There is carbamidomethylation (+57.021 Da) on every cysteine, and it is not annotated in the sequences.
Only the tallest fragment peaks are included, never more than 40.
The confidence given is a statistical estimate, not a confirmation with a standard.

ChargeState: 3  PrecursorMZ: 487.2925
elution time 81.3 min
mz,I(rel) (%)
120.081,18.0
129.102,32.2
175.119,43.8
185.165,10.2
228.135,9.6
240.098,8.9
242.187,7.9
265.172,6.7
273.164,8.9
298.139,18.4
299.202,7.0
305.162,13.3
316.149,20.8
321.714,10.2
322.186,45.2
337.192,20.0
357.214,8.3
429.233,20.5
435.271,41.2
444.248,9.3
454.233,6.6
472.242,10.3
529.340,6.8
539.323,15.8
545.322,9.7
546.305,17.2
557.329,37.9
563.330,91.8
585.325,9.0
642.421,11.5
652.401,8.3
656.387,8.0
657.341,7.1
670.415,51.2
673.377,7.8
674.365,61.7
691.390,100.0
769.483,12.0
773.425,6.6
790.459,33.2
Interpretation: LKDSLLVQQLFR (very strong, 98%)
Modified residues: none | Chemical formula: C67H114N18O18 | Precursor mass error: -0.1 ppm | Explained intensity: 82% | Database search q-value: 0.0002 | Neutral mass: 1458.856 Da | Residues the ladder does not order: L1-K2
Labelled peaks: immonium F 120.081 | y1 175.119 | internal-VQ 228.135 | b2 242.187 | internal-DSL-H2O 298.139 | y2-NH3 305.162 | internal-DSL 316.149 | y2 322.186 | b3 357.214 | internal-DSLL 429.233 | y3 435.271 | b4 444.248 | b5-H2O 539.323 | y4-H2O 545.322 | y4-NH3 546.305 | b5 557.329 | y4 563.330 | a6 642.421 | b6-H2O 652.401 | b6 670.415 | y5-NH3 674.365 | y5 691.390 | b7 769.483 | y6-NH3 773.425 | y6 790.459

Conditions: The protease here was trypsin. Run on Q Exactive HF.